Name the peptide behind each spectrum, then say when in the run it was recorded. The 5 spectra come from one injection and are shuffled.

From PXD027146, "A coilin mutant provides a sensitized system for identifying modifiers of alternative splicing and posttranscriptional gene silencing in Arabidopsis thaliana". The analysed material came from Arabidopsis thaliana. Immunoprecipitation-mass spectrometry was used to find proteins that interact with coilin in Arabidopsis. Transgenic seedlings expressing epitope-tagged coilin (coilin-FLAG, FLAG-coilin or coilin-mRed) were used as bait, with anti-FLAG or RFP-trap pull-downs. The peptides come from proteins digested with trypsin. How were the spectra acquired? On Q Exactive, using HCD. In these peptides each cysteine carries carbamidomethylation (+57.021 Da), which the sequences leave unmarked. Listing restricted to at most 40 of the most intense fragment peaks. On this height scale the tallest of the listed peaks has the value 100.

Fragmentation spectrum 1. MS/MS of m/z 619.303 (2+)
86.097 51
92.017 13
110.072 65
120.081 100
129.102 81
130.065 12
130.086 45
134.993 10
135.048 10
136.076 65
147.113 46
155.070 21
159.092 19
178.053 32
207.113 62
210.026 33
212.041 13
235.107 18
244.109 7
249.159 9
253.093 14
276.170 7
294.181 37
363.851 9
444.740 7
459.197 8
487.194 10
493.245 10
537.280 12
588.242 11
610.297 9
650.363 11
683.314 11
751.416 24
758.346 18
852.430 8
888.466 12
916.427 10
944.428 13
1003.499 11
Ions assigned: L/I immonium at 86.097, H immonium at 110.072, F immonium at 120.081, y1-H2O at 129.102, y1-NH3 at 130.086, y1 at 147.113, W immonium at 159.092, a2 at 207.113, b2 at 235.107, internal GW at 244.109, internal DH at 253.093, y2-H2O at 276.170, y2 at 294.181, y7²⁺ at 444.740, a4 at 459.197, b4 at 487.194, y8-H2O²⁺ at 493.245, y4 at 537.280, b5 at 588.242, p-H2O²⁺ at 610.297, y5 at 650.363, b6-H2O at 683.314, y6 at 751.416, b7 at 758.346, y7 at 888.466, a8 at 916.427, b8 at 944.428, y8 at 1003.499
Suggested sequence: SFDHTLGWFK
Probability: 0.99
Next best: none
RT (min): 48.3

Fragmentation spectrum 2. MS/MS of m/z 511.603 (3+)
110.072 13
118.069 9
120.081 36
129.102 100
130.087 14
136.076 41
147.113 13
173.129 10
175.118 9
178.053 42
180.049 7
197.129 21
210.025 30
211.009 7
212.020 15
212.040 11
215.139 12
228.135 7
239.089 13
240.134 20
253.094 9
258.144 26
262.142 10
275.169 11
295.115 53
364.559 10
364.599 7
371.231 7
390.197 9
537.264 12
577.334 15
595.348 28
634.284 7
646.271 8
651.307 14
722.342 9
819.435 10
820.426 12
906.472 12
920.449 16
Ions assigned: F immonium at 120.081, y1-H2O at 129.102, y1-NH3 at 130.087, y1 at 147.113, a2 at 215.139, y2-NH3 at 258.144, y2 at 275.169, internal LEK at 371.231, y3 at 390.197, y4 at 537.264, b5-H2O at 595.348, y5-NH3 at 634.284, y5 at 651.307, y6 at 722.342, y8 at 920.449
Suggested sequence: ELEKLPTANFDQK
Probability: 0.99
Next best: none
RT (min): 37.3

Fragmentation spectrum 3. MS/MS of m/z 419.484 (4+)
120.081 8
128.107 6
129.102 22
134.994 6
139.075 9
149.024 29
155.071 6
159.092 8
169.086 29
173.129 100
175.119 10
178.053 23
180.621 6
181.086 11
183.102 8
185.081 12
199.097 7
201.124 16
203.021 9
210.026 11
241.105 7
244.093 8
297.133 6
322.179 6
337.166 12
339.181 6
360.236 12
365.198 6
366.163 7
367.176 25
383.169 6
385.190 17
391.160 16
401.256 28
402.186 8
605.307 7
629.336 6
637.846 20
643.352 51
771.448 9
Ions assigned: F immonium at 120.081, y4³⁺ at 159.092, a2 at 173.129, y1 at 175.119, y3²⁺ at 180.621, b2 at 201.124, internal NE at 244.093, y6²⁺ at 322.179, y3 at 360.236, internal NEF at 391.160, y11-NH3²⁺ at 629.336, y11²⁺ at 637.846, y6 at 643.352, y7 at 771.448
Suggested sequence: SLSINEFLKPADGKR
Probability: 0.99
Next best: none
RT (min): 43.5

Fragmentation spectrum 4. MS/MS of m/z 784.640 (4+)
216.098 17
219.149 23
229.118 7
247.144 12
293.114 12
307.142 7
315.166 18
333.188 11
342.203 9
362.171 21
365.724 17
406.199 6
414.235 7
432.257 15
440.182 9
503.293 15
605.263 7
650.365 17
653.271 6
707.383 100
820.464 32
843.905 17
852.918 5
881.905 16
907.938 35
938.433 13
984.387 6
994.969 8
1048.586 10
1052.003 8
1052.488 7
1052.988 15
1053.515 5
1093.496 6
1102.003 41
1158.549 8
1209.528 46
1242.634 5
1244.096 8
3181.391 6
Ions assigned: b2 at 216.098, internal DL at 229.118, b3 at 315.166, y3 at 333.188, internal DLL at 342.203, b4 at 414.235, y4 at 432.257, y5 at 503.293, y6 at 650.365, y7 at 707.383, y8 at 820.464, b16²⁺ at 843.905, y16-H2O²⁺ at 852.918, b17²⁺ at 907.938, y10 at 1048.586, b20-NH3²⁺ at 1093.496, b20²⁺ at 1102.003, b21²⁺ at 1158.549
Suggested sequence: SQVVKEGYTIHGNTGDQWSDLLGFAVASR
Probability: 0.99
Next best: none
RT (min): 69.0

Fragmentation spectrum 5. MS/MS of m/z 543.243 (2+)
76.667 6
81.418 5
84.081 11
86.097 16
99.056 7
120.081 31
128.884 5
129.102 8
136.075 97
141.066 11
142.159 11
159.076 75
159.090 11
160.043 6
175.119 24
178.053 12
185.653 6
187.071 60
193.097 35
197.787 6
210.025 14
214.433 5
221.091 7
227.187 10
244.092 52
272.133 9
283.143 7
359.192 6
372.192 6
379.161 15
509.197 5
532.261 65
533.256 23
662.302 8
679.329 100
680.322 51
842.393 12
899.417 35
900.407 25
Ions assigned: F immonium at 120.081, Y immonium at 136.075, a2 at 159.076, W immonium at 159.090, y1 at 175.119, b2 at 187.071, internal GY-CO at 193.097, internal GY at 221.091, b3 at 244.092, y2-NH3 at 272.133, y4 at 532.261, y5-NH3 at 662.302, y5 at 679.329, y6 at 842.393, y7 at 899.417
Suggested sequence: DAGYFGWNR
Probability: 0.99
Next best: none
RT (min): 50.5